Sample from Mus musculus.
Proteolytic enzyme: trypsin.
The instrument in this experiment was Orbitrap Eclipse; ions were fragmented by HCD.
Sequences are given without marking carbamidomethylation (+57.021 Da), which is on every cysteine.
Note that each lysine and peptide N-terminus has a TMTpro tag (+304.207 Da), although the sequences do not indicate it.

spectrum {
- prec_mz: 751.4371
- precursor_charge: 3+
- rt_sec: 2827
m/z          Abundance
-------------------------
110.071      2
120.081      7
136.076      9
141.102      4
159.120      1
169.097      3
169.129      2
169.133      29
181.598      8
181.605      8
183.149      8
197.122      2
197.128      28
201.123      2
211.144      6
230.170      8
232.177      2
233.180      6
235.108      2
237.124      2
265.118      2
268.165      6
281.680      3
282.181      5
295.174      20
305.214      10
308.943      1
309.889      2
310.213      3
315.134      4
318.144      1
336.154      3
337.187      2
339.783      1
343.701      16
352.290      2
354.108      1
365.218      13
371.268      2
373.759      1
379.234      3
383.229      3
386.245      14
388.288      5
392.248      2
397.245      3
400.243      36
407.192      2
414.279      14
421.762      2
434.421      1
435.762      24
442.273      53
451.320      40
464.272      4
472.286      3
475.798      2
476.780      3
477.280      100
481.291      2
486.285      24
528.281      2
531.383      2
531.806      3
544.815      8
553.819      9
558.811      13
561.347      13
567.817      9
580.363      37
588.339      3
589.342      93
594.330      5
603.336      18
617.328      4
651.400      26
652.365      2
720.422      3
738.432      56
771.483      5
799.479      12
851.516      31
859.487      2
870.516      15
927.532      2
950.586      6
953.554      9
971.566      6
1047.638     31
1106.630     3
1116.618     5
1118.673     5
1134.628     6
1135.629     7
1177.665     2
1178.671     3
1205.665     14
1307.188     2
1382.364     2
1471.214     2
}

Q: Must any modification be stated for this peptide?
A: Modifications to report: none.

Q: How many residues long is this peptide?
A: 15 residues in total.

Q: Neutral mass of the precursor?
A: A neutral mass of 2251.289 Da follows from (m/z − 1.00728) × 3.

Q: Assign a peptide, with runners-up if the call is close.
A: HFPLATYAPVISAEK
ID confidence: confident, 99%
Could also be: n/a

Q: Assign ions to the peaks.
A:
* 451.320 = y1
* 580.363 = y2
* 651.400 = y3
* 738.432 = y4
* 851.516 = y5
* 950.586 = y6
* 475.798 = y6^2+
* 1047.638 = y7
* 1118.673 = y8
* 442.273 = b1
* 589.342 = b2
* 295.174 = b2^2+
* 343.701 = b3^2+
* 799.479 = b4
* 400.243 = b4^2+
* 870.516 = b5
* 435.762 = b5^2+
* 971.566 = b6
* 486.285 = b6^2+
* 1134.628 = b7
* 567.817 = b7^2+
* 1205.665 = b8
* 603.336 = b8^2+
* 281.680 = y2-H2O^2+
* 720.422 = y4-H2O
* 953.554 = b6-H2O
* 477.280 = b6-H2O^2+
* 1116.618 = b7-H2O
* 558.811 = b7-H2O^2+
* 594.330 = b8-H2O^2+
* 414.279 = a1
* 561.347 = a2
* 771.483 = a4
* 1106.630 = a7
* 1177.665 = a8
* 141.102 = internal AP-CO
* 169.097 = internal AP
* 169.133 = internal PV-CO
* 183.149 = internal PL-CO
* 197.128 = internal PV
* 201.123 = internal IS
* 211.144 = internal PL
* 235.108 = internal YA
* 237.124 = internal TY-CO
* 265.118 = internal TY
* 268.165 = internal APV
* 282.181 = internal PLA
* 310.213 = internal PVI
* 318.144 = internal ATY-H2O
* 336.154 = internal ATY
* 383.229 = internal PLAT
* 397.245 = internal PVIS
* 407.192 = internal ATYA
* 617.328 = internal PLATYA
* 110.071 = imm(H)
* 120.081 = imm(F)
* 136.076 = imm(Y)
* 305.214 = intact tag
* 1135.629 = b7 isotope
* 1178.671 = a8 isotope